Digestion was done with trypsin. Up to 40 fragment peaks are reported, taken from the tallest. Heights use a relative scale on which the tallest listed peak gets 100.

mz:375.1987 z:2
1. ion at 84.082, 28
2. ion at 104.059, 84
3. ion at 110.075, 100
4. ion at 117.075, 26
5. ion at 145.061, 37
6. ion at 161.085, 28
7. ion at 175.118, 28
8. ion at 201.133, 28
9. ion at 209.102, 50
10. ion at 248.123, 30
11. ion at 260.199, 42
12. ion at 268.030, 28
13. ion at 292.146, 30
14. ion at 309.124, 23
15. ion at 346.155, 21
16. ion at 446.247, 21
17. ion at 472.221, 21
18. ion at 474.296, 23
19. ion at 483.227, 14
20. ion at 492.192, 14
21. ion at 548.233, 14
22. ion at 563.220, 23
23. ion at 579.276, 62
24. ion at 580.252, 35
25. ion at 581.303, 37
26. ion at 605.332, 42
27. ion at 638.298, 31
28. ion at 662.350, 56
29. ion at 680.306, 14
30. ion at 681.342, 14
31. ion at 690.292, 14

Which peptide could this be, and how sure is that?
{"SGMVDLK": "95%"}

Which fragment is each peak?
84.08	imm. K-NH3
145.06	b(2)
260.20	y(2)
474.30	y(4)
605.33	y(5)
662.35	y(6)

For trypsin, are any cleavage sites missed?
Zero missed sites.